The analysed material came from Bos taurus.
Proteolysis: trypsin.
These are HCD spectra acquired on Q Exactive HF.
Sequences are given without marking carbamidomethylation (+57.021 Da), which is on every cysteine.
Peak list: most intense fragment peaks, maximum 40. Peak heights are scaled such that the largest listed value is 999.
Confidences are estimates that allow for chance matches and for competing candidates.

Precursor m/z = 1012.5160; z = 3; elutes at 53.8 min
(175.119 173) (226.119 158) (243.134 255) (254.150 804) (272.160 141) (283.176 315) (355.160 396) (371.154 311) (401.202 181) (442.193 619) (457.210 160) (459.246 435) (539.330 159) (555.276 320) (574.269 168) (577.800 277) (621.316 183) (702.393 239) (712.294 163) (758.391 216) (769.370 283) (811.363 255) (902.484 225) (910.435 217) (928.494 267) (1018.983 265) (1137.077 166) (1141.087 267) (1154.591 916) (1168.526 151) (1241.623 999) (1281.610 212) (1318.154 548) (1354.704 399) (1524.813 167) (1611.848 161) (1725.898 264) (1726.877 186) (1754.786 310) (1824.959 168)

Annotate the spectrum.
[(1241.623, "y(11)"), (1154.591, "y(10)"), (254.150, "b(3)-H2O"), (1318.154, "y(25)^2"), (459.246, "y(3)"), (1354.704, "y(12)"), (355.160, "int. EPGA"), (555.276, "b(6)"), (371.154, "int. SPEG"), (577.800, "y(10)^2"), (1141.087, "y(21)^2"), (928.494, "y(8)"), (1725.898, "y(16)"), (243.134, "int. LE"), (758.391, "y(6)"), (621.316, "y(11)^2"), (401.202, "b(4)"), (175.119, "y(1)"), (574.269, "y(4)"), (1824.959, "y(17)"), (1524.813, "y(14)"), (1611.848, "y(15)"), (457.210, "int. PEMV"), (226.119, "int. PGA"), (272.160, "b(3)")]

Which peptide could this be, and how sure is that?
ASLEPGAEPEMVVNSGLISPEGLAIDHFR (good)